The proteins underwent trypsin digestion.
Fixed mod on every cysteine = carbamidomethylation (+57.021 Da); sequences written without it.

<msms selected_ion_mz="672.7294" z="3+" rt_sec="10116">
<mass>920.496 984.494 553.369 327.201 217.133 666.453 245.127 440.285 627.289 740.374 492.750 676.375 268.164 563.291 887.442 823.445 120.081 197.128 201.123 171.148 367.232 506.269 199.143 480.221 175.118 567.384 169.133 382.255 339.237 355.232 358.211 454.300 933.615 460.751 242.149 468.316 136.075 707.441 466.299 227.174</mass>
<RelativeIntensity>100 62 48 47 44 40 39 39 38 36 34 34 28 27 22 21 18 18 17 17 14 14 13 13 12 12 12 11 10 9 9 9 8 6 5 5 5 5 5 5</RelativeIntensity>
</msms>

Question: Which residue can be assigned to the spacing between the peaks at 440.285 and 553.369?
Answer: The match is leucine or isoleucine (L/I): gap 113.084, residue mass 113.084.

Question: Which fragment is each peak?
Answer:
120.08 imm(F)
169.13 PV-CO internal
171.15 a2
175.12 y1
197.13 PV internal
199.14 b2
217.13 PF-CO internal
227.17 II internal
242.15 QI internal
245.13 PF internal
268.16 PVA internal
327.20 b3
355.23 QII internal
358.21 PFI internal
367.23 PVAV internal
440.29 b4
454.30 VQII internal
460.75 y8-CH4SO²⁺
468.32 QIIL internal
480.22 y4
492.75 y8²⁺
553.37 b5
563.29 y5-CH4SO
627.29 y5
666.45 b6
676.38 y6-CH4SO
740.37 y6
823.45 y7-CH4SO
887.44 y7
920.50 y8-CH4SO
933.62 b9
984.49 y8

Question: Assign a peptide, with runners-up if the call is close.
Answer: VVQIILPVAVPFIFTGM[+15.9949]R
How sure: high, 99%

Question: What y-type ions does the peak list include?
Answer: y1, y4, y5, y6, y7 and y8.

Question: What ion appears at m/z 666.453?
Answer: mz=666.453; ion=b6; description=the first 6 residues (VVQIIL), charge 1+